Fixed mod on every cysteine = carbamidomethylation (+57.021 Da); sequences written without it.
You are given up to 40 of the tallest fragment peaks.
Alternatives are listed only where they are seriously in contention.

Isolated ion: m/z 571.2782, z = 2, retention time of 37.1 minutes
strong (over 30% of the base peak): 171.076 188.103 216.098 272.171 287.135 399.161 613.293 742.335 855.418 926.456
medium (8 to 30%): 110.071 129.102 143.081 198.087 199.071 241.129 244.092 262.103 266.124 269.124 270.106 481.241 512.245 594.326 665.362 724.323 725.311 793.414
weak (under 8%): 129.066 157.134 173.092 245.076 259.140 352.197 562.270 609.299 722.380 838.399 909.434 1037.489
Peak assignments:
262.103,y2+
399.161,y3+
512.245,y4+
613.293,y5+
742.335,y6+
855.418,y7+
926.456,y8+
216.098,b2+
287.135,b3+
244.092,y2-H2O+
245.076,y2-NH3+
724.323,y6-H2O+
725.311,y6-NH3+
838.399,y7-NH3+
909.434,y8-NH3+
198.087,b2-H2O+
199.071,b2-NH3+
269.124,b3-H2O+
270.106,b3-NH3+
188.103,a2+
259.140,a3+
562.270,p-H2O++
173.092,int. TA
352.197,int. TLH
481.241,int. ETLH
110.071,imm(H)
Interpretation: NTALETLHQ(+0.98)N - low, 50% / NTALETLHQN(+0.98) - low, 45%
Positional isomers that this scan does not fully resolve.
From protein: Actin-related protein 2/3 complex subunit 1A (ARPC1A, Q92747)
Taxon: Homo sapiens
Neutral mass: 1140.542 Da

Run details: The material is from Homo sapiens. Which fragmentation method? HCD.